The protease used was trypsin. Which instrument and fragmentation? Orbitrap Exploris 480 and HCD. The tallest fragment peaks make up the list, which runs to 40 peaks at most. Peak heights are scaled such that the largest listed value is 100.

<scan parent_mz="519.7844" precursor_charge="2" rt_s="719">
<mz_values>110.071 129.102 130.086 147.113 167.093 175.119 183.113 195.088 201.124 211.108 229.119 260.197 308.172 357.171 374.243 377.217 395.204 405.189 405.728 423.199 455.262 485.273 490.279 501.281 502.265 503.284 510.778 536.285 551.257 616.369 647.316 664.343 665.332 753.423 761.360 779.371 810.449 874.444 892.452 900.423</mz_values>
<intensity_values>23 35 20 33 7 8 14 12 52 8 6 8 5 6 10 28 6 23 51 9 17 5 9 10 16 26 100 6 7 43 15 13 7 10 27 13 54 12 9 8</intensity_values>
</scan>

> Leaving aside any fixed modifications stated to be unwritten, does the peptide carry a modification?
No reportable modification.

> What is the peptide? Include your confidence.
EVGHIENLK - confident, 99%

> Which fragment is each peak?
{"510.78": "precursor-H2O++", "810.45": "y7", "201.12": "a2", "405.73": "y7++", "616.37": "y5", "129.10": "y1-H2O", "147.11": "y1", "377.22": "y6++", "761.36": "b7-H2O", "503.28": "y4", "405.19": "b4-H2O", "110.07": "immonium H", "130.09": "y1-NH3", "455.26": "y8++", "647.32": "b6-H2O", "779.37": "b7", "195.09": "int. GH", "874.44": "b8-H2O", "374.24": "y3", "753.42": "y6", "423.20": "b4", "892.45": "b8", "260.20": "y2", "211.11": "b2-H2O", "167.09": "int. GH-CO", "665.33": "b6", "229.12": "b2", "395.20": "a4", "536.29": "b5", "485.27": "y4-H2O", "308.17": "int. GHI"}

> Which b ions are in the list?
b2, b4, b5, b6, b7 and b8.

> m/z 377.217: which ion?
m/z: 377.217 | Ion: y6++ | Description: the last 6 residues (HIENLK), charge 2+

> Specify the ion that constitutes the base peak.
The peak at m/z 510.778 belongs to precursor-H2O++, i.e. the whole peptide after loss of water.

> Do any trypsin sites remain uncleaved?
No site was missed.